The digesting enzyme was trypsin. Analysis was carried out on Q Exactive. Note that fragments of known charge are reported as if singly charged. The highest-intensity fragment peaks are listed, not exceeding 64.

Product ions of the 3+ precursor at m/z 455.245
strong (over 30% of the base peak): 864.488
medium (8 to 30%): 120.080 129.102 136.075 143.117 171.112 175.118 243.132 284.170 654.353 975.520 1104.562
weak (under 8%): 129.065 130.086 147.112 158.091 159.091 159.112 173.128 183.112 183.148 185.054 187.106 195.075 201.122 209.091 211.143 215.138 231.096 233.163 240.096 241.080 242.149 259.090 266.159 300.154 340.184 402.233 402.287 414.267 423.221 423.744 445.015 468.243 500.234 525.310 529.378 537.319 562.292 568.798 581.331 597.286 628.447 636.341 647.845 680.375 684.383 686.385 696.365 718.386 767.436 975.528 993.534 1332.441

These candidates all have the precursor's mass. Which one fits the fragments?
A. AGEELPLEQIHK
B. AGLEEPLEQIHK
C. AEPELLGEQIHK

B, i.e. AGLEEPLEQIHK. Matched b and y ions: 9 for A, 11 for B and 4 for C.

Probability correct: 99%
Interpreted peaks: b2 (129.065) | y1-H2O (129.102) | y1-NH3 (130.086) | int(GL-CO) (143.117) | y1 (147.112) | int(GL) (171.112) | int(PL-CO) (183.148) | int(PL) (211.143) | int(LE-CO) (215.138) | int(EE-CO) (231.096) | int(EE-H2O) (241.080) | b3 (242.149) | int(LE) (243.132) | int(EE) (259.090) | y2-H2O (266.159) | y2 (284.170) | int(GLE) (300.154) | int(EPL) (340.184) | y7-H2O^2+ (423.744) | int(PLEQ) (468.243) | b5 (500.234) | y4 (525.310) | b6 (597.286) | y5-H2O (636.341) | y5 (654.353) | int(PLEQIH) (718.386) | y6 (767.436) | y7 (864.488) | y8-H2O (975.528) | y8 (993.534) | y9-H2O (1104.562)